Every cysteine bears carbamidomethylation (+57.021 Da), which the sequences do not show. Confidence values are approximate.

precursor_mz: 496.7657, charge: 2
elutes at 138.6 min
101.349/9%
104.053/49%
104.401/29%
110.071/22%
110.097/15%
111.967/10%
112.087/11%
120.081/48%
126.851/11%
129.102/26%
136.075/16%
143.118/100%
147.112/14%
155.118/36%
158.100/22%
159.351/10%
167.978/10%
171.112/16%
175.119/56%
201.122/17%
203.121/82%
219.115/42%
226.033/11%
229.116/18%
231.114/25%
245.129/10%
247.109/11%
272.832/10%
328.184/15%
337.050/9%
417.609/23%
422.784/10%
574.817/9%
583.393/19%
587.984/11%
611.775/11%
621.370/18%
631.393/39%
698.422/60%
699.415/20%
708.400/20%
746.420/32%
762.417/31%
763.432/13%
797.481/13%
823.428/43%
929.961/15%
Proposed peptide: M[Oxidation]VDIVMIR - 80%; else MVDIVM[Oxidation]IR - 5%
Observed mass: 991.517 Da
Marked peaks (first sequence): 104.05 = imm(M) | 112.09 = imm(R-NH3) | 175.12 = y(1) | 219.12 = a(2) | 247.11 = b(2) | 631.39 = y(5) | 746.42 = y(6)

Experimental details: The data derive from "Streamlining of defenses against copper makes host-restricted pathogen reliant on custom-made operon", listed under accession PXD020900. Sample source (organism): Bordetella bronchiseptica. Sample details: material: cells; medium: Stainer-Scholte medium. Protein cleavage by trypsin. Source instrument: Q Exactive.